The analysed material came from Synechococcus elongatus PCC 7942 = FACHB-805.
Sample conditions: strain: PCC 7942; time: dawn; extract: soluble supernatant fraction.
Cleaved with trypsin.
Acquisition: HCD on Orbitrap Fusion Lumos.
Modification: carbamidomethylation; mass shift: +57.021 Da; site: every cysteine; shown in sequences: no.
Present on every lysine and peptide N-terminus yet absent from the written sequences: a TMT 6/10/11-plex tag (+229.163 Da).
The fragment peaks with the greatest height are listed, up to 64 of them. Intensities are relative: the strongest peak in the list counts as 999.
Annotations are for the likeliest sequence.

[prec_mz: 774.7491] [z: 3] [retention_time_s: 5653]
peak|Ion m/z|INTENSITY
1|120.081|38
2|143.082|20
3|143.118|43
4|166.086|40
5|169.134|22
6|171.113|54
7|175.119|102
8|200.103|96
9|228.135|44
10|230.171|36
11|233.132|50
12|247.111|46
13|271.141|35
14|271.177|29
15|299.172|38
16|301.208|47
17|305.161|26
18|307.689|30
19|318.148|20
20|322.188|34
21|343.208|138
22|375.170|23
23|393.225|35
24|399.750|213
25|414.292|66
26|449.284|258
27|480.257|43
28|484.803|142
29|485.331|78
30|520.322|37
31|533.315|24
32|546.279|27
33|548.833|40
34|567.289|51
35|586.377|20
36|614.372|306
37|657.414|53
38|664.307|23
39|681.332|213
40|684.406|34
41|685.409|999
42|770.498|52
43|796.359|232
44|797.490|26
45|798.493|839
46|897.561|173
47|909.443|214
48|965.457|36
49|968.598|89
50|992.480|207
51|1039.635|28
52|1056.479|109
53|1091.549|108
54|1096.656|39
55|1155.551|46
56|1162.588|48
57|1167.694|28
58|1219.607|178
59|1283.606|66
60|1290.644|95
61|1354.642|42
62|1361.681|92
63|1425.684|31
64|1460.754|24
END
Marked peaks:
mz,ion
175.119,y1 +R
322.188,y2 +F
393.225,y3 +A
480.257,y4 +S
567.289,y5 +S
681.332,y6 +N
796.359,y7 +D
909.443,y8 +I
1056.479,y9 +M(ox)
1155.551,y10 +V
1283.606,y12 +GA
1354.642,y13 +A
1425.684,y14 +A
301.208,b1 +A
414.292,b2 +L
485.331,b3 +A
614.372,b4 +E
685.409,b5 +A
798.493,b6 +I
897.561,b7 +V
968.598,b8 +A
1039.635,b9 +A
1096.656,b10 +G
1167.694,b11 +A
305.161,y2-NH3
664.307,y6-NH3
992.480,y9-CH4SO
1091.549,y10-CH4SO
1162.588,y11-CH4SO
1219.607,y12-CH4SO
1290.644,y13-CH4SO
1361.681,y14-CH4SO
1460.754,y15-CH4SO
586.377,a4
657.414,a5
770.498,a6
143.082,int AA
143.118,int VA-CO
171.113,int VA
200.103,int AAG
228.135,int GAV
247.111,int VM(ox)
271.141,int AAGA
299.172,int VAAG
318.148,int AVM(ox)
375.170,int GAVM(ox)
120.081,imm. F
230.171,tag ion
Peptide call: ALAEAIVAAGAVM(ox)IDNSSAFR
Assignment confidence: 99%
Also possible: none found
Monoisotopic mass: 2321.2252 Da
Matched intensity: 82%
Bonds covered: 20 of 20
Organism: Synechococcus elongatus
Observed mass: 2321.225 Da